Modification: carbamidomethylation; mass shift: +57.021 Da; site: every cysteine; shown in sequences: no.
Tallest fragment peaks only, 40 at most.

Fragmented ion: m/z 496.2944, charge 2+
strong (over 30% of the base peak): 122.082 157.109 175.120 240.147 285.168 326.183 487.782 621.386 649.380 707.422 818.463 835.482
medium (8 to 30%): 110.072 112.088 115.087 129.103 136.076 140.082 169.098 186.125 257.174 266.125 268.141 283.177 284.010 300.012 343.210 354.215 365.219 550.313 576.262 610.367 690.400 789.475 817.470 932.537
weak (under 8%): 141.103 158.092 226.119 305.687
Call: RQPPAVPAR
How sure: confident, 99%
Mods: none
Chemical formula: C43H74N16O11
Monoisotopic mass: 990.5723 Da
Cleavages seen: 6 of 8
From protein: Disabled homolog 2 (DAB2, P98082)
Taxon: Homo sapiens
Order not fixed by the main ion series: P4-A5, P7-A8
Fragment matches:
y7	707.422
y1	175.120
y1-H2O	157.109
b6	649.380
y3-NH3	326.183
precursor-NH3^2+	487.782
a6	621.386
b2	285.168
y8	835.482
a8	789.475
b2-NH3	268.141
b8	817.470
b5	550.313
y3	343.210
y7^2+	354.215
y6	610.367
int(PA)	169.098
int(PPAV)	365.219
a2	257.174
Imm-R-NH3	112.088
y7-NH3	690.400
y6^2+	305.687
int(PA-CO)	141.103
int(QP)	226.119
y1-NH3	158.092

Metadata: The material is from Homo sapiens. Dissociation method: HCD.